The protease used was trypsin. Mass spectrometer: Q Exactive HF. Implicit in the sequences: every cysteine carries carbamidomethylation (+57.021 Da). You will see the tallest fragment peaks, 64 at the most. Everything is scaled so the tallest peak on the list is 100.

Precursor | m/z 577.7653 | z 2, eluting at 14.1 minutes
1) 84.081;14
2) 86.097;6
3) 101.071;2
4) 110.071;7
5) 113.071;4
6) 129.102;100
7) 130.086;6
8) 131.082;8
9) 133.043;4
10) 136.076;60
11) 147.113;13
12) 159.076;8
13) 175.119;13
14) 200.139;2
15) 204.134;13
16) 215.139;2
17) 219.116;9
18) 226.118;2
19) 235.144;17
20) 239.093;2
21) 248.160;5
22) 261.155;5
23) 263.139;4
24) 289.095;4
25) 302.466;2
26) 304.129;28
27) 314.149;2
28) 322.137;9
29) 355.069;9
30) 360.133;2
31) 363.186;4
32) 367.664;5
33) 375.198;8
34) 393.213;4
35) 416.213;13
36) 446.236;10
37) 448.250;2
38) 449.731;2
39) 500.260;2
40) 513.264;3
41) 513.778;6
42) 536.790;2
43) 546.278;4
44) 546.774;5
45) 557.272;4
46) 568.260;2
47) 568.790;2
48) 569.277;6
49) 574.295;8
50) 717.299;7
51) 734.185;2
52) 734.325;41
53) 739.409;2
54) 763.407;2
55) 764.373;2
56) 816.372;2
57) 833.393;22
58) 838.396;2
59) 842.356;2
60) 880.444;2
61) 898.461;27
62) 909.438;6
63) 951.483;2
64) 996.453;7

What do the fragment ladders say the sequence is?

For precursor m/z 577.7653 and charge 2+: neutral mass 1153.516 Da.

The y series is read from the C-terminus and starts from water plus a proton (19.018):
y1 147.113: +128.095 = K
y2 261.155: +114.042 = N
y3 375.198: +114.043 = N
y4 446.236: +71.038 = A
y5 574.295: +128.059 = Q
y6 734.325: +160.030 = C(+57.02)
y7 833.393: +99.068 = V
y8 996.453: +163.060 = Y
Gap from the last y ion to MH+: 158.07 = perhaps A + S, or G + T (order unknown)

Reading the b ions from the N-terminus, with a proton (1.007) as the start:
b2 159.076: +158.069 = perhaps A + S, or G + T (order unknown)
b3 322.137: +163.061 = Y

From these steps alone: [158.069 Da]YVCQANNK.

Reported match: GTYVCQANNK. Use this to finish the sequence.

158.069 Da is GT, whose residues add up to 158.069.
Whole peptide: calculated 1153.519 Da, measured 1153.516.

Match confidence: 99%
Fragment ions:
mz,ion
129.102,y1-H2O
136.076,immonium Y
734.325,y6
304.129,b3-H2O
833.393,y7
235.144,int(YV-CO)
84.081,immonium K-NH3
147.113,y1
446.236,y4
322.137,b3
574.295,y5
159.076,b2
375.198,y3
131.082,a2
717.299,y6-NH3
996.453,y8
130.086,y1-NH3
261.155,y2
367.664,y6²⁺
289.095,int(CQ)
133.043,immonium C(cam)
557.272,y5-NH3
263.139,int(YV)
101.071,immonium Q
360.133,int(CQA)
816.372,y7-NH3
Likely co-fragmented peptide: GAKPNGLTPDGK [z=2] - y2 204.134, y4 416.213, b8 739.409, y9 898.461, b10 951.483